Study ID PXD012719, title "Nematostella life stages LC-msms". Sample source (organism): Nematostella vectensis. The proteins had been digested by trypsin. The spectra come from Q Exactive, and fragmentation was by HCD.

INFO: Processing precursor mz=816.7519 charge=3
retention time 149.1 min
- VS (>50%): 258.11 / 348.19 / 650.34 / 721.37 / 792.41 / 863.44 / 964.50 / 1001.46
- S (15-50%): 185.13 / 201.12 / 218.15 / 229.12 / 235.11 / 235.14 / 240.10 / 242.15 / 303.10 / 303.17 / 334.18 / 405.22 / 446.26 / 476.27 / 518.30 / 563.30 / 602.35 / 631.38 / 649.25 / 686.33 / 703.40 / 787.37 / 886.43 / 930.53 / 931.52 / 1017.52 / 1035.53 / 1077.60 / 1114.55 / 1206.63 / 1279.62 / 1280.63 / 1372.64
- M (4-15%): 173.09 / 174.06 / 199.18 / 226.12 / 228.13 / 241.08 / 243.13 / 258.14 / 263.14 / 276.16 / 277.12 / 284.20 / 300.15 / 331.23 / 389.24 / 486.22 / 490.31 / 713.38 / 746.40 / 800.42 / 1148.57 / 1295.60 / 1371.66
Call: [+42.0106]-MEADKGIVDLQEFLNTGVDIAK
Chance of being right: 99%
Alternatives: none found
Modified residues: acetylation on the N-terminus | Chemical formula: C107H174N26O37S | Theoretical neutral mass: 2447.2254 Da | Error: +3.5 ppm | Matched intensity: 30% | Cleavages seen: 14 of 21 | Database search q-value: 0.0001 | From protein: Inositol-1-monophosphatase (NEMVEDRAFT_v1g166138, A7S400) | Residues: 1-22 | Neutral mass: 2447.234 Da | Residues the ladder does not order: A3-I7, L14-N15, G17-V18, A21-K22
Annotated peaks:
1001.46  b9
1077.60  y10
930.53  y9
1206.63  y11
703.40  y7
602.35  y6
446.26  y4
686.33  b12++
787.37  b7
218.15  y2
886.43  b8
303.10  b2
1114.55  b10
201.12  y2-NH3
174.06  b1
258.14  int. TGV
331.23  y3
486.22  int. DLQE
300.15  int. DIA
800.42  y8-NH3